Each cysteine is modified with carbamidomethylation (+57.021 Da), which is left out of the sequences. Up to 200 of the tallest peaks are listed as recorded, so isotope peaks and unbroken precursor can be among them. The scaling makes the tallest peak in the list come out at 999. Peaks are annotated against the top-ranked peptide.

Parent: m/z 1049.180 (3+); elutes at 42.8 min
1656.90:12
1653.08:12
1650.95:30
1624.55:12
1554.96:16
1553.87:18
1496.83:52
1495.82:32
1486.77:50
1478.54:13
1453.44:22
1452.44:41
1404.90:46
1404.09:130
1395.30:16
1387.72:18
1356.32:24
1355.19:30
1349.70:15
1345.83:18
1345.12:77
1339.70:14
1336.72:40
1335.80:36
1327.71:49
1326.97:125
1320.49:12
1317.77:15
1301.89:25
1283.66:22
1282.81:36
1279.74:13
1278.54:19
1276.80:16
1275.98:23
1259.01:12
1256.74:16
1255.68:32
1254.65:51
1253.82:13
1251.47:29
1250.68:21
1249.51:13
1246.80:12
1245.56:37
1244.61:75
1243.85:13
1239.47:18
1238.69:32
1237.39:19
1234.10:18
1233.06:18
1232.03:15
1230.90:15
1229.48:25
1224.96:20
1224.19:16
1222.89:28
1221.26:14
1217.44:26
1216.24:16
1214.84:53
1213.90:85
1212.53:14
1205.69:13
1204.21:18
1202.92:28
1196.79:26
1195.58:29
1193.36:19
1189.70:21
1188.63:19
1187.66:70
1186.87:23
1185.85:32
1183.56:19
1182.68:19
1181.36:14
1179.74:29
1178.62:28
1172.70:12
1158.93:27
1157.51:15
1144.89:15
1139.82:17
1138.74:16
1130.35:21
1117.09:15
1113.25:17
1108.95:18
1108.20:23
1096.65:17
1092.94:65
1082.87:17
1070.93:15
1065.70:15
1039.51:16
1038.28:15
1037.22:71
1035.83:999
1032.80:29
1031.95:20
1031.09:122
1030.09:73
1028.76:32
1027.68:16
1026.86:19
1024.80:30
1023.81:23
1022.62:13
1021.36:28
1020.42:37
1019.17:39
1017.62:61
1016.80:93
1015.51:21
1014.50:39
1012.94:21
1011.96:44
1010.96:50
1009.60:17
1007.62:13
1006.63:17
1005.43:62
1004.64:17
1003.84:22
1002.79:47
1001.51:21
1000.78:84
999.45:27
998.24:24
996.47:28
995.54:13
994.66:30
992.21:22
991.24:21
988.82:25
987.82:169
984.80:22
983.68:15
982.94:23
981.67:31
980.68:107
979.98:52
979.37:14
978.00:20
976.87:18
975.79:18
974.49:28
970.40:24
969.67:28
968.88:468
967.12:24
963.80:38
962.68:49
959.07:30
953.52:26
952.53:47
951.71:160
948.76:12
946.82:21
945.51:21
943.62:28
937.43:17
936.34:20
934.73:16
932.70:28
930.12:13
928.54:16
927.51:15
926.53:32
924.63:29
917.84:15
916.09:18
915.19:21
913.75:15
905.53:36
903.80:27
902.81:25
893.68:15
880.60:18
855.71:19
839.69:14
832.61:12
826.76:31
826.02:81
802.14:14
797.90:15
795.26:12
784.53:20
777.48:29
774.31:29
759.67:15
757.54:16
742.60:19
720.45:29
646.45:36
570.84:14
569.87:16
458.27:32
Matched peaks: 968.88 = y32^3, 987.82 = y33^3, 951.71 = y20^2, 1404.09 = y31^2, 1326.97 = y29^2, 1213.90 = y27^2, 826.02 = y17^2, 1244.61 = b16, 1187.66 = b15, 1245.56 = b16 13C, 458.27 = y4, 1495.82 = b19, 774.31 = y7, 1195.58 = y12, 1188.63 = b15 13C
Likeliest peptide: GGAGPPGPEGGKGPAGPPGPP[Oxidation]GTSGPPGLQGMPGER
Chance of being right: 65%
Next best: GGAGPPGPEGGKGPAGPPGPPGTSGPPGLQGM[Oxidation]PGER [20%]; something unlisted [15%]
From protein: Collagen alpha-1(III) chain (Col3a1, P13941) | Position in protein: 695-730

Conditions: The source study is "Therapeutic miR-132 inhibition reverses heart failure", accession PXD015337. Origin (species): Rattus norvegicus. Sample conditions: material: neonatal rat cardiomyocytes, membrane protein fraction. The peptides result from digestion with trypsin. The mass spectrometer used for acquisition was Orbitrap Fusion Lumos. The fragment scans are low resolution (about ±0.5 m/z).